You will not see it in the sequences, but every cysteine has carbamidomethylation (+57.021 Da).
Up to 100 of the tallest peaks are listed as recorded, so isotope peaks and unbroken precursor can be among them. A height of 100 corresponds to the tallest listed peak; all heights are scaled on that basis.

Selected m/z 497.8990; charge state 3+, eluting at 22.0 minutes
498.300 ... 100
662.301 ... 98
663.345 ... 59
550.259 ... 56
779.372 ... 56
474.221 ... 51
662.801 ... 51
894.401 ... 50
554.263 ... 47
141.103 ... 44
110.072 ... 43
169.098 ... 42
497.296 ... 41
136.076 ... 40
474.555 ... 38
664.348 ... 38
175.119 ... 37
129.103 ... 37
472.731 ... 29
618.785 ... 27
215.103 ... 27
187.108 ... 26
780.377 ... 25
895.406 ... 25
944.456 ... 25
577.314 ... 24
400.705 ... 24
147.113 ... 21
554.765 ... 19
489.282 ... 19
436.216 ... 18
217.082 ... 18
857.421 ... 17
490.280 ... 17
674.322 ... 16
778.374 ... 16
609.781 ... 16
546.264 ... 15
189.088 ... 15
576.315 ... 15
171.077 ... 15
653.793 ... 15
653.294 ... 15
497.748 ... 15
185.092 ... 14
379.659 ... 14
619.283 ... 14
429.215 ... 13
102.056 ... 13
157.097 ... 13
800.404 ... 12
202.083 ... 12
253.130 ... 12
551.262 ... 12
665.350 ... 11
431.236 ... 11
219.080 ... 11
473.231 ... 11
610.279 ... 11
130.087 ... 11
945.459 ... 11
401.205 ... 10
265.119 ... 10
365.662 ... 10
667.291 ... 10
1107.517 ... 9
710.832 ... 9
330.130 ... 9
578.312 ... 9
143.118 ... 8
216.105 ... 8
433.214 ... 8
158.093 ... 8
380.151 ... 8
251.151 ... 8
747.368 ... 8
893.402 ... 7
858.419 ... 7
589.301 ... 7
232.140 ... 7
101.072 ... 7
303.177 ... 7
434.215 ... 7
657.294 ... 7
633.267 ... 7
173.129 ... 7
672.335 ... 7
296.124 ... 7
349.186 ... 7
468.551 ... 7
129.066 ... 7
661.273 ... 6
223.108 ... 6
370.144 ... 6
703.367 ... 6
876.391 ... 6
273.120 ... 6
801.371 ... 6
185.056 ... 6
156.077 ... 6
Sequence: APSEYSGHLNSSSR (high, 99%)
Modifications: none
Calculated monoisotopic mass: 1490.6750 Da
Share of listed intensity explained: 56%
Species: Homo sapiens
Neutral mass: 1490.675 Da
Interpreted peaks: 102.06: immonium E; 110.07: immonium H; 136.08: immonium Y; 141.10: a2; 157.10: PS-CO internal; 158.09: y1-NH3; 169.10: b2; 175.12: y1; 185.09: PS internal; 189.09: SE-CO internal; 202.08: NS internal; 217.08: SE internal; 251.15: HL internal; 349.19: y3; 400.71: y7++; 401.21: y7++ 13C; 429.22: y8++; 436.22: y4; 472.73: y9++; 473.23: y9++ 13C; 474.22: y13+++; 474.56: y13+++ 13C; 550.26: y5; 551.26: y5 13C; 554.26: y10++; 554.77: y10++ 13C; 609.78: y11-H2O++; 610.28: y11-H2O++ 13C; 618.79: y11++; 619.28: y11++ 13C; 653.29: y12-H2O++; 653.79: y12-NH3++; 662.30: y12++; 662.80: y12++ 13C; 663.35: y6; 664.35: y6 13C; 665.35: y6 13C2; 710.83: y13++; 800.40: y7; 857.42: y8; 858.42: y8 13C; 944.46: y9; 945.46: y9 13C; 1107.52: y10
Likely also present: VDDSSGSIGR (2+, m/z 496.74): 215.10: b2; 232.14: y2; 330.13: b3; 489.28: y5; 576.32: y6; 778.37: y8; 893.40: y9

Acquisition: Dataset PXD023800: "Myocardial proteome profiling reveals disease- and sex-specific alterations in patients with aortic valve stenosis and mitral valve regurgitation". Taxonomy: Homo sapiens. Conditions of this sample: run type: pooled QC; method: Q Exactive HF-X, label-free data-dependent acquisition, unfractionated. The digestion used trypsin. For these spectra the fragmentation method was HCD.